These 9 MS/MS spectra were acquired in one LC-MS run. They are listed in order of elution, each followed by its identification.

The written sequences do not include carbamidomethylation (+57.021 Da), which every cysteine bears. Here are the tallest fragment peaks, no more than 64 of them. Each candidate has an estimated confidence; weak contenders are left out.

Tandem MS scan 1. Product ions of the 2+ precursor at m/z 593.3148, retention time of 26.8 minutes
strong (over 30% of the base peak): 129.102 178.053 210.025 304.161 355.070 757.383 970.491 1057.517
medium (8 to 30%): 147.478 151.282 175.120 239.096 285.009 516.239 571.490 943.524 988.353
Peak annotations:
ion	m/z
y1+	175.12
y2+	304.16
y4+	516.24
y6+	757.38
y8+	970.49
y9+	1057.52
ID: KSNVLQPDER - 0.99
Modifications: none | Calculated monoisotopic mass: 1184.6149 Da | Precursor mass error: +0.1 ppm | Bonds covered: 6 of 9 | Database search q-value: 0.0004 | Neutral mass: 1184.615 Da | Stretches of unproven order: N3-V4, L5-Q6, P7-D8

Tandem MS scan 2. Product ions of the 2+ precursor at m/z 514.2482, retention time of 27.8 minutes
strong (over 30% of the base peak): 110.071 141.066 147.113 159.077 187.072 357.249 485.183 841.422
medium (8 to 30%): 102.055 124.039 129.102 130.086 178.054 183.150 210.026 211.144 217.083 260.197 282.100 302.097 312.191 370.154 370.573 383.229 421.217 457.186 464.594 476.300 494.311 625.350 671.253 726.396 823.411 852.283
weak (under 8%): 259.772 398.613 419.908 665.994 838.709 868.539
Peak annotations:
ion	m/z
imm. E	102.06
imm. H	110.07
y1-H2O+	129.10
y1-NH3+	130.09
y1+	147.11
a2+	159.08
int PL-CO	183.15
b2+	187.07
int PL	211.14
int DT	217.08
y2+	260.20
b3+	302.10
y3+	357.25
int TMH	370.15
y7++	421.22
y4-H2O+	476.30
int DTMH	485.18
y4+	494.31
y5+	625.35
b6+	671.25
y6+	726.40
y7-H2O+	823.41
y7+	841.42
ID: GEDTMHPLK - 0.99
Modifications: none | Calculated monoisotopic mass: 1026.4804 Da | Precursor mass error: +1.4 ppm | Bonds covered: 7 of 8 | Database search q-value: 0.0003 | Neutral mass: 1026.482 Da | Stretches of unproven order: G1-E2

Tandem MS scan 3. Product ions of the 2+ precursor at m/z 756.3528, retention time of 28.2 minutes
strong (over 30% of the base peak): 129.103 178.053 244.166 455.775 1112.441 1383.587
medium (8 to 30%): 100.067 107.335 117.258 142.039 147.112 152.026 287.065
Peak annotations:
ion	m/z
y1-H2O+	129.10
y1+	147.11
y2+	244.17
y8+	1112.44
y11+	1383.59
ID: KGLTQCYECQPK - 0.90
Modifications: only the fixed ones | Calculated monoisotopic mass: 1510.6908 Da | Precursor mass error: +0.1 ppm | Bonds covered: 4 of 11 | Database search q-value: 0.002 | Neutral mass: 1510.691 Da | Stretches of unproven order: G2-T4, Q5-Q10

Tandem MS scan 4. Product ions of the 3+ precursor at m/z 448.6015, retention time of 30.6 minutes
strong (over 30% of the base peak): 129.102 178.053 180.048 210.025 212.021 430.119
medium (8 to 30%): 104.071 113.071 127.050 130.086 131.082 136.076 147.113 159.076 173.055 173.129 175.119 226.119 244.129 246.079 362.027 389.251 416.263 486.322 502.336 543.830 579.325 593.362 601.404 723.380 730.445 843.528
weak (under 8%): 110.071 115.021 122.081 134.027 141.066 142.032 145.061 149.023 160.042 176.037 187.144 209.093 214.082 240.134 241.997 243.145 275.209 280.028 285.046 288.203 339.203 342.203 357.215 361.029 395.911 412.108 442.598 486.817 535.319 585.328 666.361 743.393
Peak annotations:
ion	m/z
y1-H2O+	129.10
y1-NH3+	130.09
a2+	131.08
b2-H2O+	141.07
y1+	147.11
b2+	159.08
b3-H2O+	240.13
y2+	275.21
int LEV	342.20
y6-NH3++	357.22
y3+	389.25
y10+++	395.91
p-H2O+++	442.60
y8++	486.32
y4+	502.34
y9-NH3++	535.32
y9++	543.83
y10++	593.36
y5+	601.40
y6+	730.45
b7+	743.39
y7+	843.53
ID: GTVDKLEVINKK - 0.99
Modifications: none | Calculated monoisotopic mass: 1342.7820 Da | Precursor mass error: +0.5 ppm | Bonds covered: 10 of 11 | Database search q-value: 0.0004 | Neutral mass: 1342.783 Da | Stretches of unproven order: G1-T2

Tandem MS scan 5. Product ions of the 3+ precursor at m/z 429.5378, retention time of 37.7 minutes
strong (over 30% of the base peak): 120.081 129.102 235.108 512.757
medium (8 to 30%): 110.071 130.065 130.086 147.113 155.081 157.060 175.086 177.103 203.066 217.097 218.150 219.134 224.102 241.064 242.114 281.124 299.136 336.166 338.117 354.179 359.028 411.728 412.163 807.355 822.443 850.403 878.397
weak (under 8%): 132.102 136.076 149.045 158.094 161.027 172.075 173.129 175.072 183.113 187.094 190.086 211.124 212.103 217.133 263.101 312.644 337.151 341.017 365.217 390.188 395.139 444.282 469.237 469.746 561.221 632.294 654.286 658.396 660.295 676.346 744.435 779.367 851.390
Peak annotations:
ion	m/z
imm. F	120.08
y1-H2O+	129.10
y1-NH3+	130.09
y1+	147.11
int SD-CO	175.07
y3++	183.11
int SD	203.07
y2+	218.15
a2+	235.11
b2+	263.10
y3+	365.22
y7++	411.73
b7++	412.16
y8++	469.24
y9++	512.76
y7+	822.44
ID: DFSDSDRVFAK - 0.99
Modifications: none | Calculated monoisotopic mass: 1285.5939 Da | Precursor mass error: -1.8 ppm | Bonds covered: 7 of 10 | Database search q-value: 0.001 | Neutral mass: 1285.592 Da | Stretches of unproven order: D1-F2, S5-R7

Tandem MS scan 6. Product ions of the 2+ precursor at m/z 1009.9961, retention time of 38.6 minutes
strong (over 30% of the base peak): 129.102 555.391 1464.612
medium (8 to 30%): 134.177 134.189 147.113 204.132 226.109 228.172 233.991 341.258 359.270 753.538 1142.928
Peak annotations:
ion	m/z
y1-H2O+	129.10
y1+	147.11
b2+	228.17
b3+	341.26
y3+	359.27
y5+	555.39
b13+	1464.61
ID: VKLCNEDGCSVSDPVLVK - 0.90
Modifications: only the fixed ones | Calculated monoisotopic mass: 2017.9813 Da | Precursor mass error: -1.8 ppm | Bonds covered: 5 of 17 | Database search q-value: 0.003 | Neutral mass: 2017.978 Da | Stretches of unproven order: V1-K2, C4-D13, P14-V15, L16-V17

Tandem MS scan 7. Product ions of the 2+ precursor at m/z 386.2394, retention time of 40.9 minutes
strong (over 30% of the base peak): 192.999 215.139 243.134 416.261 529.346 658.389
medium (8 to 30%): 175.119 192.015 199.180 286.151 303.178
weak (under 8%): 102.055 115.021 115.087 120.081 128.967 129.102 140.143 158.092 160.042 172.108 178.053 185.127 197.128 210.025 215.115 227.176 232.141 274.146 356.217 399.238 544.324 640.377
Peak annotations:
ion	m/z
imm. E	102.06
y1-NH3+	158.09
y1+	175.12
int LA	185.13
int LL-CO	199.18
y2-NH3+	215.12
a2+	215.14
int LL	227.18
y2+	232.14
b2+	243.13
y3-NH3+	286.15
y3+	303.18
b3+	356.22
y4-NH3+	399.24
y4+	416.26
y5+	529.35
y6-H2O+	640.38
y6+	658.39
ID: LELLAGR - 0.99
Modifications: none | Calculated monoisotopic mass: 770.4650 Da | Precursor mass error: -1.0 ppm | Bonds covered: 6 of 6 | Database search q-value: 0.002 | Neutral mass: 770.464 Da | Stretches of unproven order: none

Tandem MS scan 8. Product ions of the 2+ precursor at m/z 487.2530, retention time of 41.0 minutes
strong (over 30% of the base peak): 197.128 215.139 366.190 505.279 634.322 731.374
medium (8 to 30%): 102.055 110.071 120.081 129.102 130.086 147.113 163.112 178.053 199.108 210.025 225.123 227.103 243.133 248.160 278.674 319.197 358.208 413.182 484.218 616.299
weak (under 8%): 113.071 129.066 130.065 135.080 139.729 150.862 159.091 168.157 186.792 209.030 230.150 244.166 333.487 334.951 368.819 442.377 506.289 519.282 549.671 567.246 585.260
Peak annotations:
ion	m/z
a1+	102.06
y1-H2O+	129.10
y1-NH3+	130.09
y1+	147.11
imm. W	159.09
int PE-CO	199.11
a2+	215.14
b2-H2O+	225.12
int PE	227.10
y2-H2O+	230.15
b2+	243.13
y2+	248.16
y3+	319.20
y6++	366.19
int PEW	413.18
int PEWA	484.22
y4+	505.28
y5-H2O+	616.30
y5+	634.32
y6+	731.37
ID: ELPEWATK - 0.99
Modifications: none | Calculated monoisotopic mass: 972.4916 Da | Precursor mass error: -0.2 ppm | Bonds covered: 6 of 7 | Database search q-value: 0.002 | Neutral mass: 972.491 Da | Stretches of unproven order: E1-L2

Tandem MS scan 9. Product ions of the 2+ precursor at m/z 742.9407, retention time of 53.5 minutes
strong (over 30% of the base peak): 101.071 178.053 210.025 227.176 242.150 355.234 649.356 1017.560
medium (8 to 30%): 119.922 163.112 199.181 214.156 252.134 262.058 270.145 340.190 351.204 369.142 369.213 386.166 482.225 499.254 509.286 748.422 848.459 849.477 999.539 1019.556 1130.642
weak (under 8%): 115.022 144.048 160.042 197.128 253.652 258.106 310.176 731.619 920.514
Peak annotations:
ion	m/z
imm. Q	101.07
int VP	197.13
a2+	199.18
int LQ-CO	214.16
b2+	227.18
int LQ	242.15
int PAT-H2O	252.13
int PAT	270.15
y2+	310.18
int PIE	340.19
b3+	355.23
int PATV	369.21
y9++	509.29
y5+	649.36
y6+	748.42
y7+	849.48
y8+	920.51
y9-H2O+	999.54
y9+	1017.56
y10+	1130.64
ID: ILQLPATVPIEYK - 0.99
Modifications: none | Calculated monoisotopic mass: 1483.8650 Da | Precursor mass error: +1.2 ppm | Bonds covered: 8 of 12 | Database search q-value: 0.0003 | Neutral mass: 1483.867 Da | Stretches of unproven order: P9-E11, Y12-K13

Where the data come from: Enzymatic digestion was performed using trypsin. The spectra come from Q Exactive, and fragmentation was by HCD.